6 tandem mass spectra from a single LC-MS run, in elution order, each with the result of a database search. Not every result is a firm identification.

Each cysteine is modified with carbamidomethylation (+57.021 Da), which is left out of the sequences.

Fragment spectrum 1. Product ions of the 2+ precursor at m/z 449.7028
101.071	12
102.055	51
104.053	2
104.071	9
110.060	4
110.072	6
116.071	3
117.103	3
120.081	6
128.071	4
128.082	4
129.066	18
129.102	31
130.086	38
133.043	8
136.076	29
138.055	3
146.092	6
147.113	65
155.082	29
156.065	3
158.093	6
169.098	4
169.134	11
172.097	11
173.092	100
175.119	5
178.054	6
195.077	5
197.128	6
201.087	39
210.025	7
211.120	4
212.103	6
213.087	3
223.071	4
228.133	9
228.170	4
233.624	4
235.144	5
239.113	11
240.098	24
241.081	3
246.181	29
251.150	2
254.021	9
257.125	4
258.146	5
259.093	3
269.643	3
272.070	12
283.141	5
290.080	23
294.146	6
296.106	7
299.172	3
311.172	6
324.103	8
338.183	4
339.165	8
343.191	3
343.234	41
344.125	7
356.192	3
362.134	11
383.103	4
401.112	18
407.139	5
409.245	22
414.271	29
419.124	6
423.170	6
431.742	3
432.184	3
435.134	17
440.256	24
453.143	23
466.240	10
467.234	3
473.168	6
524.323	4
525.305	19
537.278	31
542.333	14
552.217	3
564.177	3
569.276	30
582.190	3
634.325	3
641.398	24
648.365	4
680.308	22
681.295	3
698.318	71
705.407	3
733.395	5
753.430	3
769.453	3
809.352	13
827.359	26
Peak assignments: 147.11 = y(1); 246.18 = y(2); 409.25 = y(3); 569.28 = y(4); 698.32 = y(5); 827.36 = y(6); 201.09 = b(2); 129.10 = y(1)-H2O; 130.09 = y(1)-NH3; 228.17 = y(2)-H2O; 680.31 = y(5)-H2O; 681.30 = y(5)-NH3; 809.35 = y(6)-H2O; 173.09 = a(2); 401.11 = internal EEC-H2O; 419.12 = internal EEC; 423.17 = internal CYV; 435.13 = internal ECY-H2O; 453.14 = internal ECY; 582.19 = internal EECY; 102.06 = imm(E); 133.04 = imm(C(cam)); 136.08 = imm(Y)
First choice: AEECYVK
Match confidence: 98%
Molecular formula: C38H59N9O14S
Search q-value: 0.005
Order taken from the database: none

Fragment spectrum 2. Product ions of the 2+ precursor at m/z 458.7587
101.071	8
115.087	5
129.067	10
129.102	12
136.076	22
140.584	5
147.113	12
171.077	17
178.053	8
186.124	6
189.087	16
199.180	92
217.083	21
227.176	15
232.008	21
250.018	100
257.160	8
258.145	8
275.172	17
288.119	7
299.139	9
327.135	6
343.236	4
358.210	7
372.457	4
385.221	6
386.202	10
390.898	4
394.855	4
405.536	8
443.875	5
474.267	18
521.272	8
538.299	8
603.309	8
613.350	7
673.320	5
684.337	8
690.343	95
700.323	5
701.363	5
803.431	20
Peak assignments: 147.11 = y(1); 275.17 = y(2); 474.27 = y(4); 603.31 = y(5); 690.34 = y(6); 803.43 = y(7); 227.18 = b(2); 129.10 = y(1)-H2O; 257.16 = y(2)-H2O; 258.15 = y(2)-NH3; 385.22 = y(3)-H2O; 386.20 = y(3)-NH3; 673.32 = y(6)-NH3; 199.18 = a(2); 189.09 = internal SE-CO; 217.08 = internal SE; 288.12 = internal SEA; 101.07 = imm(Q)
First choice: LLSEAQQK
Match confidence: 98%
Molecular formula: C39H69N11O14
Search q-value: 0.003
Order taken from the database: A5-Q6

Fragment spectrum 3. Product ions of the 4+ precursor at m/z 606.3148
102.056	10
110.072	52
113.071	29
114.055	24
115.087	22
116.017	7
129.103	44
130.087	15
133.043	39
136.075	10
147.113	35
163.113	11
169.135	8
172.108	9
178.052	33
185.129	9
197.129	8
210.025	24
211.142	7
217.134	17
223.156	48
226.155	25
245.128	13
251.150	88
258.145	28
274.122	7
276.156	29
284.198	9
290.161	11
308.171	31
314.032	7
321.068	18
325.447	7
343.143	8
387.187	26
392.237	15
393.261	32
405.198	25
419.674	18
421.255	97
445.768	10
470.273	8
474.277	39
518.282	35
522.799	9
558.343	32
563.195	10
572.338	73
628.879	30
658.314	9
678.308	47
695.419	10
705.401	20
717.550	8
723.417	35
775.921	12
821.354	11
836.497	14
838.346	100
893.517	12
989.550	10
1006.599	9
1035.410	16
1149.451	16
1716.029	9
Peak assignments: no ion series assigned
First choice: no reliable match

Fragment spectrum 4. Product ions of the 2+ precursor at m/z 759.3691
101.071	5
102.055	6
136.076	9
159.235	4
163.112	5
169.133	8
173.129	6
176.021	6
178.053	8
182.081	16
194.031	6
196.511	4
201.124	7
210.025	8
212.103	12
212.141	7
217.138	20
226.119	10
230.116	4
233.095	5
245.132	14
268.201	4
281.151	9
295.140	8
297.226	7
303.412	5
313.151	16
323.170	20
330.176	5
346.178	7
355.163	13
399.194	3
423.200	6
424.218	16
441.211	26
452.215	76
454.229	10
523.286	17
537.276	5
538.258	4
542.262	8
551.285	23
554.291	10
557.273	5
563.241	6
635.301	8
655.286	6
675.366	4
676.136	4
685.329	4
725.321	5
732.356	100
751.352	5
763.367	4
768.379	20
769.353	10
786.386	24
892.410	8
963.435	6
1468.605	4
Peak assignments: 538.26 = y(4); 685.33 = y(5); 786.39 = y(6); 233.10 = b(2); 635.30 = b(6); 732.36 = b(7); 768.38 = y(6)-H2O; 769.35 = y(6)-NH3; 102.06 = imm(E); 136.08 = imm(Y)
First choice: TMSTTIPTFAYER
Match confidence: 35%
Not ruled out: none of these (confidence 65%)

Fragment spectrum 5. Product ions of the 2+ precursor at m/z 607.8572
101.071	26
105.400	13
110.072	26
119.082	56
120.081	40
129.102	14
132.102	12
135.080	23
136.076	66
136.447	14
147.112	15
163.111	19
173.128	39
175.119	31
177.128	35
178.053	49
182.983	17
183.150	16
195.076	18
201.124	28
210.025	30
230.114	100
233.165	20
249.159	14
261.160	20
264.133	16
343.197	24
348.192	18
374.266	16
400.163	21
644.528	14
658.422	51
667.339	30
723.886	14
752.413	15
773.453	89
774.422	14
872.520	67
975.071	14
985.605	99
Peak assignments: 175.12 = y(1); 658.42 = y(6); 773.45 = y(7); 872.52 = y(8); 985.61 = y(9); 230.11 = b(2); 343.20 = b(3); 101.07 = imm(Q)
First choice: TQLVDSGLILR
Match confidence: 85%
Not ruled out: none of these (confidence 15%)
Molecular formula: C53H95N15O17
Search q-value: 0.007
Order taken from the database: T1-Q2, S6-L10

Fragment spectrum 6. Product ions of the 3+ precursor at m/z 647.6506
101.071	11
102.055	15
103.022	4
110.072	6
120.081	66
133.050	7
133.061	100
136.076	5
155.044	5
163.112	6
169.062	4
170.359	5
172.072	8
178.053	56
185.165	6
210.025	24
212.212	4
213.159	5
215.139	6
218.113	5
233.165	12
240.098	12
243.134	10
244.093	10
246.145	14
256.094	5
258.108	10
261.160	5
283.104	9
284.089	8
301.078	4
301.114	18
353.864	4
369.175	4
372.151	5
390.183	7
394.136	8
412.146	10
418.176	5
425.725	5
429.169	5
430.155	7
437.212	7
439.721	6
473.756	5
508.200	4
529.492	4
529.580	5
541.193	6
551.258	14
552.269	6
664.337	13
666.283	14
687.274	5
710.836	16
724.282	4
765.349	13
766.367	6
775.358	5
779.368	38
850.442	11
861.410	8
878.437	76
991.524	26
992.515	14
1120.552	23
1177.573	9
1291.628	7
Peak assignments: no ion series assigned
First choice: unassigned

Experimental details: Digestion: trypsin. Instrument = Q Exactive; fragmentation = HCD.